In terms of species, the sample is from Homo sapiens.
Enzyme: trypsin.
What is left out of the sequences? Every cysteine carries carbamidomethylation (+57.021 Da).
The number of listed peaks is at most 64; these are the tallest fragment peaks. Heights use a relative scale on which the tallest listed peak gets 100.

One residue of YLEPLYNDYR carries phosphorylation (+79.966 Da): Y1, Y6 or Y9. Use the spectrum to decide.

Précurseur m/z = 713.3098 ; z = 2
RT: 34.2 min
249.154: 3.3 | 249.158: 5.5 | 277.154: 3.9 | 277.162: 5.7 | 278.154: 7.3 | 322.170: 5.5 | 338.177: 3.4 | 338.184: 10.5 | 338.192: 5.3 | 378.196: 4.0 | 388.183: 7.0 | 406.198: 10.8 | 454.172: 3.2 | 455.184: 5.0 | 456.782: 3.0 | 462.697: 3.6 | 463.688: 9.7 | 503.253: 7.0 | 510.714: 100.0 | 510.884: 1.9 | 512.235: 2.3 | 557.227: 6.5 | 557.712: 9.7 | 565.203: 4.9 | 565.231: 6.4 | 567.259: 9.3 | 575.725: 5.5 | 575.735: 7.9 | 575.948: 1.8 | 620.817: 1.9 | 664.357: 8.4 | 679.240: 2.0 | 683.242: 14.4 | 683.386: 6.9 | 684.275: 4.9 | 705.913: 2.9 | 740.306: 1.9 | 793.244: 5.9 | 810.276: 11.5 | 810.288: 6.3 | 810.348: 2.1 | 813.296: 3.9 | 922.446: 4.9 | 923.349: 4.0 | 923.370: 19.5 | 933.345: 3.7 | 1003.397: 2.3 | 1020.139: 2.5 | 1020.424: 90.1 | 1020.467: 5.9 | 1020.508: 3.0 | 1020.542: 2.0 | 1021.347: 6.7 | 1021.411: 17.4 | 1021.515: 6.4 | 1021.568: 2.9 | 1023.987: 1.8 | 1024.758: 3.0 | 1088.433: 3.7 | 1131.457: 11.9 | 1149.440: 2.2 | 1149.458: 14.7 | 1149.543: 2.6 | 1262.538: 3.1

The modification is assigned to Y6: YLEPLY[+79.9663]NDYR. Ion evidence (y2+ at 338.184, y4+ at 567.259 and b8+ at 1088.433) fits Y6, not Y9. The site that agrees with y7++ at 510.714, y6+ at 923.370 and y7+ at 1020.424 is Y6 and not Y1.

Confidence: almost certain, 99%
Peak annotations:
y7++: 510.714
y7+: 1020.424
y6+: 923.370
y8+: 1149.458
PLY[+79.9663]ND internal: 683.242
y8-H2O+: 1131.457
y5+: 810.276
b3+: 406.198
y2+: 338.184
y4+: 567.259
b4+: 503.253
b3-H2O+: 388.183
y5-NH3+: 793.244
a2+: 249.158
a3+: 378.196
b2+: 277.154
b8+: 1088.433
PLY[+79.9663] internal: 454.172
y9+: 1262.538
y7-NH3+: 1003.397